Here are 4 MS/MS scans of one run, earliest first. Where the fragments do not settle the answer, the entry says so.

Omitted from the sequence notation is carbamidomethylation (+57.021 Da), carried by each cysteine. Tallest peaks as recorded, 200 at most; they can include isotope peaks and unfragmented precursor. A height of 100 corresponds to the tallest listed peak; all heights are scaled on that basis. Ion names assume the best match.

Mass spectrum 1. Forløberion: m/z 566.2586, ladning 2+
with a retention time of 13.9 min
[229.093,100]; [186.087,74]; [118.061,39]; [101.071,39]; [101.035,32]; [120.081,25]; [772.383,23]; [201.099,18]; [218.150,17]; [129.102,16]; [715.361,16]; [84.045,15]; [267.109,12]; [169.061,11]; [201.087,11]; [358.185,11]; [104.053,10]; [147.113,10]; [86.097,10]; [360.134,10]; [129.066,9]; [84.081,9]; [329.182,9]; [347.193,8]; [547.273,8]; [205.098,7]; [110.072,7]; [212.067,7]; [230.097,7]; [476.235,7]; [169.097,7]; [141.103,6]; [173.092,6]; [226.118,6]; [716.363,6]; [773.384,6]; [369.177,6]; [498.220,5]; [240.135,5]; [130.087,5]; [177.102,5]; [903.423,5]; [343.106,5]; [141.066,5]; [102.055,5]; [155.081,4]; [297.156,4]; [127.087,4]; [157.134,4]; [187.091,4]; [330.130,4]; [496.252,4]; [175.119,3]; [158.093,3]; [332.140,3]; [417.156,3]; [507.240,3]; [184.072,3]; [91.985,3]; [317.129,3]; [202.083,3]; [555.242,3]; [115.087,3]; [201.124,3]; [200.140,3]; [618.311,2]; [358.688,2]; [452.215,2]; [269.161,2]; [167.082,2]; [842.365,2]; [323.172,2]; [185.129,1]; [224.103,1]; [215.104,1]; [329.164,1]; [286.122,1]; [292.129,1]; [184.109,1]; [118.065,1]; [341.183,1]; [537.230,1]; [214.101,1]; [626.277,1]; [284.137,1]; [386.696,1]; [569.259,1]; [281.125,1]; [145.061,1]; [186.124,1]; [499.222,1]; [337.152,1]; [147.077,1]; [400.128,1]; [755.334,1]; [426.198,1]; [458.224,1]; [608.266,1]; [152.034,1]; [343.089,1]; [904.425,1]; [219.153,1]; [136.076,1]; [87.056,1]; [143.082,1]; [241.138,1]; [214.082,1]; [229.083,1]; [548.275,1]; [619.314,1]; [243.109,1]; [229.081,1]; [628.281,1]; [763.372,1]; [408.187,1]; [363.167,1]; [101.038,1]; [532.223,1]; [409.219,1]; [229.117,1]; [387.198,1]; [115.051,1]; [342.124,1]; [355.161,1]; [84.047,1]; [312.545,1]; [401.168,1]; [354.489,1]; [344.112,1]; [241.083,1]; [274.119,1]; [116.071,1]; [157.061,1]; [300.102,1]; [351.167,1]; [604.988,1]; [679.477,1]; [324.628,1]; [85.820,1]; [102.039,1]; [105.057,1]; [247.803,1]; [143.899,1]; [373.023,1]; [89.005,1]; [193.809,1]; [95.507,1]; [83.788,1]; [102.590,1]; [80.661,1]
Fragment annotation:
147.113	y(1) +K
218.150	y(2) +A
347.193	y(3) +E
476.235	y(4) +E
547.273	y(5) +A
618.311	y(6) +A
715.361	y(7) +P
358.185	y(7)++
772.383	y(8) +G
386.696	y(8)++
903.423	y(9) +M
452.215	y(9)++
101.035	b(1) +[Carbamyl]-G
229.093	b(2) +Q
360.134	b(3) +M
417.156	b(4) +G
129.102	y(1)-H2O
130.087	y(1)-NH3
200.140	y(2)-H2O
201.124	y(2)-NH3
329.182	y(3)-H2O
458.224	y(4)-H2O
507.240	y(10)-H2O++
212.067	b(2)-NH3
342.124	b(3)-H2O
343.106	b(3)-NH3
400.128	b(4)-NH3
201.099	a(2)
332.140	a(3)
115.087	int(AA-CO)
127.087	int(GP-CO)
141.103	int(PA-CO)
143.082	int(AA)
155.081	int(GP)
169.097	int(PA)
173.092	int(AE-CO)
201.087	int(AE)
226.118	int(GPA)
240.135	int(PAA)
286.122	int(MGP)
297.156	int(GPAA)
317.129	int(QMG)
330.130	int(AEE)
369.177	int(PAAE)
401.168	int(AAEE)
498.220	int(PAAEE)
569.259	int(PAAEEA)
84.045	imm E-H2O
84.081	imm K-NH3
101.071	imm Q
102.055	imm E
104.053	imm M
102.039	b(1) 13C
105.057	imm M 13C
219.153	y(2) 13C
230.097	b(2) 13C
241.138	int(PAA) 13C
344.112	b(3)-NH3 13C
358.688	y(7)++ 13C
387.198	y(8)++ 13C
499.222	int(PAAEE) 13C
548.275	y(5) 13C
619.314	y(6) 13C
716.363	y(7) 13C
773.384	y(8) 13C
904.425	y(9) 13C
Ranking:
1) [Carbamyl]-GQMGPAAEEAK, 80%

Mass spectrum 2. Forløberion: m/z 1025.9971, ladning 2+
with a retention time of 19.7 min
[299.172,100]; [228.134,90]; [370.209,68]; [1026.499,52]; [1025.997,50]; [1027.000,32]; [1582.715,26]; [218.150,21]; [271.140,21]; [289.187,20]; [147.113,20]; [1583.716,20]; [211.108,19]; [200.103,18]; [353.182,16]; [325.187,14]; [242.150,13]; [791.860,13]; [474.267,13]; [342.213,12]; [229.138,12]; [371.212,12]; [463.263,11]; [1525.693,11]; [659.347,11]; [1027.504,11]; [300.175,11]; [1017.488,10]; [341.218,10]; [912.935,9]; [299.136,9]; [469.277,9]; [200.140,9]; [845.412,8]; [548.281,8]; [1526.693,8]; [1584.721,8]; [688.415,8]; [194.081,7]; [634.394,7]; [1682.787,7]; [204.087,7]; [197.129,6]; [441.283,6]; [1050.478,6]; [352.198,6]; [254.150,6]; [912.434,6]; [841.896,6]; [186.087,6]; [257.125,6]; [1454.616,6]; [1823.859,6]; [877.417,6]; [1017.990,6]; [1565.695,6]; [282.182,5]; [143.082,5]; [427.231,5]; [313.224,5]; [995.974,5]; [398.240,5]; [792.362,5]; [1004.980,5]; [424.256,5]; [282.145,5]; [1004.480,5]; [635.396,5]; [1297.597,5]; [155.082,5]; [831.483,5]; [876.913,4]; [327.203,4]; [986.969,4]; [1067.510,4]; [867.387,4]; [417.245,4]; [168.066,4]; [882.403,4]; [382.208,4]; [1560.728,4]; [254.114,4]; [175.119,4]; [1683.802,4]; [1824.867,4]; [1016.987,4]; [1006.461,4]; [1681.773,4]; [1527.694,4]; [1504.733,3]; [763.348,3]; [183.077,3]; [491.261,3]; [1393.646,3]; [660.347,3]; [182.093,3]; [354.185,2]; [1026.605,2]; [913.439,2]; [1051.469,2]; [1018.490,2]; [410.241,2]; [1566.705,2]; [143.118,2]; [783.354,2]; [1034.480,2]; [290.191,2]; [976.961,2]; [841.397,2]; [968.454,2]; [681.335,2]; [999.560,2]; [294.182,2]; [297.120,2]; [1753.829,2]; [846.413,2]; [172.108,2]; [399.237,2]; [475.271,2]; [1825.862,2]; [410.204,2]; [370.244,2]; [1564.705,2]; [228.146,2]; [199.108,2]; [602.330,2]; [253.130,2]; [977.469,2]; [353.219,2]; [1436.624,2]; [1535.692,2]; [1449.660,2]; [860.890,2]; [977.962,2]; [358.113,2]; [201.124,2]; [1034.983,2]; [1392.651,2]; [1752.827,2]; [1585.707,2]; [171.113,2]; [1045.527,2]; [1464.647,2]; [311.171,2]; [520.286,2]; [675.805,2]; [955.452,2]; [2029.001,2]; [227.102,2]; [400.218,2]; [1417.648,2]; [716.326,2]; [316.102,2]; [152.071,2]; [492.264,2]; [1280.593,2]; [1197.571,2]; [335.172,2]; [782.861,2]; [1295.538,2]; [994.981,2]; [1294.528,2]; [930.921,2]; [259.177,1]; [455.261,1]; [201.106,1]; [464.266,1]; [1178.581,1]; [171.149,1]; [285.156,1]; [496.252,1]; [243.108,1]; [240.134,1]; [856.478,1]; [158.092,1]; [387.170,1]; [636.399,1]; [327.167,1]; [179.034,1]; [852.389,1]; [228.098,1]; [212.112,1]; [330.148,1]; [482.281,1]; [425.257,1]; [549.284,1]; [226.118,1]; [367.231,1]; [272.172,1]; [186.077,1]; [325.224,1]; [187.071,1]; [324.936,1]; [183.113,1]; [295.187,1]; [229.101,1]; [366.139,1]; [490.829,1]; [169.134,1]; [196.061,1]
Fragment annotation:
147.113	y(1) +K
218.150	y(2) +A
289.187	y(3) +A
417.245	y(4) +Q
474.267	y(5) +G
602.330	y(6) +Q
659.347	y(7) +G
845.412	y(9) +GE
1045.527	y(11) +SL
1297.597	y(13) +TE[Cation:Na]
1525.693	y(15) +PM
763.348	y(15)++
1582.715	y(16) +G
791.860	y(16)++
1681.773	y(17) +V
841.397	y(17)++
1752.827	y(18) +A
876.913	y(18)++
1823.859	y(19) +A
912.434	y(19)++
228.134	b(2) +VQ
299.172	b(3) +A
370.209	b(4) +A
469.277	b(5) +V
1006.461	b(10)
1392.651	b(14)
1449.660	b(15) +G
201.124	y(2)-NH3
399.237	y(4)-H2O
400.218	y(4)-NH3
1564.705	y(16)-H2O
1565.695	y(16)-NH3
782.861	y(16)-H2O++
783.354	y(16)-NH3++
211.108	b(2)-NH3
282.145	b(3)-NH3
352.198	b(4)-H2O
353.182	b(4)-NH3
200.140	a(2)
342.213	a(4)
441.283	a(5)
1016.987	parent-H2O++
1017.488	parent-NH3++
1025.997	parent++
143.082	int(AA)
143.118	int(AV-CO)
155.082	int(GP)
158.092	int(GQ-CO)
171.113	int(AV)
172.108	int(QA-CO)
186.087	int(GQ)
187.071	int(GE)
200.103	int(QA)
201.106	int(PM-CO)
229.101	int(PM)
242.150	int(AAV)
243.108	int(GQG)
254.150	int(VGP)
257.125	int(GQA)
271.140	int(QAA)
325.187	int(AVGP)
330.148	int(PMT)
387.170	int(GPMT)
212.112	b(2)-NH3 13C
229.138	b(2) 13C
290.191	y(3) 13C
300.175	b(3) 13C
354.185	b(4)-NH3 13C
371.212	b(4) 13C
475.271	y(5) 13C
660.347	y(7) 13C
792.362	y(16)++ 13C
846.413	y(9) 13C
877.417	y(18)++ 13C
912.935	y(19)++ 13C
913.439	y(19)++ 13C2
1017.990	parent-NH3++ 13C
1018.490	parent-NH3++ 13C2
1026.499	parent++ 13C
1027.000	parent++ 13C2
1027.504	parent++ 13C3
1393.646	b(14) 13C
1526.693	y(15) 13C
1527.694	y(15) 13C2
1566.705	y(16)-NH3 13C
1583.716	y(16) 13C
1584.721	y(16) 13C2
1682.787	y(17) 13C
1683.802	y(17) 13C2
1753.829	y(18) 13C
1824.867	y(19) 13C
1825.862	y(19) 13C2
Ranking:
1) VQAAVGPMTESLGEGQGQAAK and a sodium ion in place of a proton (+21.982 Da), position not fixed by the fragments, 90%

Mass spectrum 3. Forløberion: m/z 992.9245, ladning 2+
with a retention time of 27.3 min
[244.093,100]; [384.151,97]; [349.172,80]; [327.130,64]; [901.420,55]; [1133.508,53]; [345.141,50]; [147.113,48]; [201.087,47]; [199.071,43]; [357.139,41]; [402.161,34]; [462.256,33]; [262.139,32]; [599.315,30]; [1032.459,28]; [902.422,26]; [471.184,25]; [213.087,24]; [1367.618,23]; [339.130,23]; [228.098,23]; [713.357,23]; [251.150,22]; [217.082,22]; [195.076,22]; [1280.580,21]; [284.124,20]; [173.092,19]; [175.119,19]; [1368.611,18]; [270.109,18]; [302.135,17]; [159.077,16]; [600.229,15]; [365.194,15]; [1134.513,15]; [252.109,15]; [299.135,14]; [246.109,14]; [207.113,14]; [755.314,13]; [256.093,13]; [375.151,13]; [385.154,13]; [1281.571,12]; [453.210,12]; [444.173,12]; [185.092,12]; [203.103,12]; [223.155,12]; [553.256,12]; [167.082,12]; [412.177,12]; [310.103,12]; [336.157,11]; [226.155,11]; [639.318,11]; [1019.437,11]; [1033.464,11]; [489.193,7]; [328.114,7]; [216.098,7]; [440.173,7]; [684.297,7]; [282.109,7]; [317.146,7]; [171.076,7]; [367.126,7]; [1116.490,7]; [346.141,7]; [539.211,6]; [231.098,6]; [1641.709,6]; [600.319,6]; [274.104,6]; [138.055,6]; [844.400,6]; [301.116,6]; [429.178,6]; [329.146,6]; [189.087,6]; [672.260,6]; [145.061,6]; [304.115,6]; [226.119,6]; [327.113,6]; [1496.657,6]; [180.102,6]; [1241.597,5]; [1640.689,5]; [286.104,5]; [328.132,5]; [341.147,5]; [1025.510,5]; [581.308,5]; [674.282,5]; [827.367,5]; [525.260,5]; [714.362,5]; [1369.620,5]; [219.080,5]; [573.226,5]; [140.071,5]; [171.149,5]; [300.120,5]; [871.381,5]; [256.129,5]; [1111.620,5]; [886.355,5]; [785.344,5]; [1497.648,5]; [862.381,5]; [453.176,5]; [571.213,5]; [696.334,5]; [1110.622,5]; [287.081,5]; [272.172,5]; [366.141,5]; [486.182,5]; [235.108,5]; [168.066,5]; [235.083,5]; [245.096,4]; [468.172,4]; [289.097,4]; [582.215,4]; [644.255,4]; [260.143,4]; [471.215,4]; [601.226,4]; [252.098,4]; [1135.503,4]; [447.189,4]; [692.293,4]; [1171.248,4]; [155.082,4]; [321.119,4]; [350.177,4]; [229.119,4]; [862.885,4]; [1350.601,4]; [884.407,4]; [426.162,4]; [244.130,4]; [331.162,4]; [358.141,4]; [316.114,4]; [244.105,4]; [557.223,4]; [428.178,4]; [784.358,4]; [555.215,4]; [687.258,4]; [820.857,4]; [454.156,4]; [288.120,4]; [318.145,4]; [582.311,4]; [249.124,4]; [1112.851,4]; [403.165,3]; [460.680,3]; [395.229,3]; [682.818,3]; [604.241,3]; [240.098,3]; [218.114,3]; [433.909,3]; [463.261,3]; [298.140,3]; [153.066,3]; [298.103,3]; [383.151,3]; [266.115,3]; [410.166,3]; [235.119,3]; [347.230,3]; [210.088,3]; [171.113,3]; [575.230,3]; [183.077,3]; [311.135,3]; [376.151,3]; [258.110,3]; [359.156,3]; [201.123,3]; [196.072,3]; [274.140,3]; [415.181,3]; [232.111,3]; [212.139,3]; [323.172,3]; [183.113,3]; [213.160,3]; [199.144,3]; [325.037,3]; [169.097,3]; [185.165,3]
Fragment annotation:
147.113	y(1) +K
262.139	y(2) +D
349.172	y(3) +S
462.256	y(4) +L
599.315	y(5) +H
713.357	y(6) +N
844.400	y(7) +M
901.420	y(8) +G
1032.459	y(9) +M
1133.508	y(10) +T
1280.580	y(11) +F
1367.618	y(12) +S
1496.657	y(13) +E
820.857	y(15)++ +GS
871.381	y(16)++ +T
244.093	b(2) +[Carbamyl]-AE
345.141	b(3) +T
402.161	b(4) +G
489.193	b(5) +S
244.130	y(2)-H2O
331.162	y(3)-H2O
581.308	y(5)-H2O
696.334	y(6)-NH3
827.367	y(7)-NH3
1116.490	y(10)-NH3
862.381	y(16)-H2O++
327.130	b(3)-H2O
384.151	b(4)-H2O
471.184	b(5)-H2O
600.229	b(6)-H2O
687.258	b(7)-H2O
216.098	a(2)
317.146	a(3)
145.061	int(GS)
159.077	int(TG)
183.113	int(LS-H2O)
189.087	int(SE-CO)
199.071	int(SE-H2O)
201.123	int(LS)
203.103	int(ET-CO)
207.113	int(SF-CO)
213.087	int(ET-H2O)
217.082	int(SE)
223.155	int(HL-CO)
228.098	int(TGS-H2O)
231.098	int(ET)
235.108	int(SF)
246.109	int(TGS)
249.124	int(FT)
251.150	int(HL)
252.109	int(NH)
256.093	int(GSE-H2O)
270.109	int(ETG-H2O)
274.104	int(GSE)
286.104	int(SES-H2O)
288.120	int(ETG)
304.115	int(SES)
318.145	int(SFT-H2O)
336.157	int(SFT)
365.194	int(NHL)
375.151	int(ETGS)
383.151	int(MNH)
440.173	int(GMNH)
453.210	int(HLSD)
245.096	b(2) 13C
328.132	b(3)-H2O 13C
346.141	b(3) 13C
350.177	y(3) 13C
376.151	int(ETGS) 13C
385.154	b(4)-H2O 13C
403.165	b(4) 13C
463.261	y(4) 13C
582.311	y(5)-H2O 13C
600.319	y(5) 13C
714.362	y(6) 13C
862.885	y(16)-H2O++ 13C
902.422	y(8) 13C
1033.464	y(9) 13C
1134.513	y(10) 13C
1368.611	y(12) 13C
1369.620	y(12) 13C2
1497.648	y(13) 13C
Ranking:
1) [Carbamyl]-AETGSESFTMGMNHLSDK, 90%

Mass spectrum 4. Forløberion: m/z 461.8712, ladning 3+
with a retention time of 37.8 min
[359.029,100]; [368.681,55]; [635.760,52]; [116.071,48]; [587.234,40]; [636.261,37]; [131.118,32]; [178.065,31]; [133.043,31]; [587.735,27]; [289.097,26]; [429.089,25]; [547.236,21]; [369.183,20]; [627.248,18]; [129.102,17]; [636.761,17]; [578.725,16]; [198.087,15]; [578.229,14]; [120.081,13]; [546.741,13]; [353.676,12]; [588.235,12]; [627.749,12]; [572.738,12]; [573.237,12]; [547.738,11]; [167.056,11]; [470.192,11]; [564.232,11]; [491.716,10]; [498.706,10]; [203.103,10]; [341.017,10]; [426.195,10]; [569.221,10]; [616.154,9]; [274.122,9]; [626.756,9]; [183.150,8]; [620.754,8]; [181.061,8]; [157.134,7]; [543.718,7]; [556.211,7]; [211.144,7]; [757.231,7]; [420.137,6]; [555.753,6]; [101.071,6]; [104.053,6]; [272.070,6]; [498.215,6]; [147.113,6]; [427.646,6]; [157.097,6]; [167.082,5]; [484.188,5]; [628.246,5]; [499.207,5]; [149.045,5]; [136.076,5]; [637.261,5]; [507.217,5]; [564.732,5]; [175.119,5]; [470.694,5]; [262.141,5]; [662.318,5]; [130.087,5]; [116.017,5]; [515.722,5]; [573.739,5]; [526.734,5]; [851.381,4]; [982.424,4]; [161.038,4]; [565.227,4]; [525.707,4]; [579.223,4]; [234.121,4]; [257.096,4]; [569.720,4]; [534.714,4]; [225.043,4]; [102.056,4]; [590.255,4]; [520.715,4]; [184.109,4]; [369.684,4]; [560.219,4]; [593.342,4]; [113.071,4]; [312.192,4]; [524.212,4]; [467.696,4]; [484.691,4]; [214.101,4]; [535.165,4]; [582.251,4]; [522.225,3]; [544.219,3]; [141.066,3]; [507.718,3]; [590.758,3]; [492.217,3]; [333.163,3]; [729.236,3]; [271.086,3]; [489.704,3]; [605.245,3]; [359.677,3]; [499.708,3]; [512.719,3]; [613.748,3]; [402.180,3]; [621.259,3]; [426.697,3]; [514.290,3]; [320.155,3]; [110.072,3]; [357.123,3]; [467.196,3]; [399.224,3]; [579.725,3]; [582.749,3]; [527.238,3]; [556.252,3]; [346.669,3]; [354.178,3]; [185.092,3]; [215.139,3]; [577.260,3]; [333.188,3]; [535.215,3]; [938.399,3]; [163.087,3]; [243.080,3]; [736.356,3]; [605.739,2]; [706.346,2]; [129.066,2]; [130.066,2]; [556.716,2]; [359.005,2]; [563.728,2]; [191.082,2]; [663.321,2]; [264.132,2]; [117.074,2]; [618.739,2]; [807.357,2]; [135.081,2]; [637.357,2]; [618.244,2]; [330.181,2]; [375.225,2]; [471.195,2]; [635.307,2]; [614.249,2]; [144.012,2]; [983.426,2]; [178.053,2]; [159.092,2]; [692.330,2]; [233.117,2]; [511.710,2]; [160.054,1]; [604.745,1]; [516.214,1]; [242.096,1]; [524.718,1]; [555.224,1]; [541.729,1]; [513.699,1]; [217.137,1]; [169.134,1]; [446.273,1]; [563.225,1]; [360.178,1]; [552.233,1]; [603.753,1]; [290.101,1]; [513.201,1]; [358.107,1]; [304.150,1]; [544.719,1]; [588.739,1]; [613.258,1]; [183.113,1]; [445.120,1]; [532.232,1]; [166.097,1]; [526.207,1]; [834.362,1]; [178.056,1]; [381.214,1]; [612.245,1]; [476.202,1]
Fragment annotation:
116.071	y(1) +P
203.103	y(2) +S
304.150	y(3) +T
514.290	y(5) +PI
851.381	y(8) +D[Cation:Ca]AI
982.424	y(9) +M
274.122	b(2) +IC
402.180	b(3) +Q
757.231	b(6) +MD[Cation:Ca]A
185.092	y(2)-H2O
399.224	y(4)-H2O
729.236	a(6)
101.071	imm Q
104.053	imm M
133.043	imm C(cam)
117.074	y(1) 13C
983.426	y(9) 13C
Ranking:
1) ICQMDAIPITSP with a calcium ion in place of two protons (+37.947 Da); the site is not settled, 40%

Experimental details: The protease used was trypsin. Tandem mass spectra were obtained on Q Exactive by means of HCD fragmentation.